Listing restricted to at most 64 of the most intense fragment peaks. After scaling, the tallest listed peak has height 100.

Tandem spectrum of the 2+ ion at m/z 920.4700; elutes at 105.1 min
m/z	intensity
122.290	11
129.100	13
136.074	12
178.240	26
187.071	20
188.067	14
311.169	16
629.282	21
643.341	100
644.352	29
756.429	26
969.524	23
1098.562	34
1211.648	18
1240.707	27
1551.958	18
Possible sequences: {"GEIEEAIENVLPNVEGK": "very likely"}
Modifications: none | Precursor mass error: -0.4 ppm | Bond coverage: 6 of 16 | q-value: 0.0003
Annotation: 643.341 (y6), 756.429 (y7), 969.524 (y9), 1098.562 (y10), 1211.648 (y11), 187.071 (b2), 629.282 (b6), 129.100 (y1-H2O), 311.169 (PNV internal)

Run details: Conditions of this sample: organism: Saccharomyces cerevisiae. Digested with trypsin. Fragmentation type: HCD.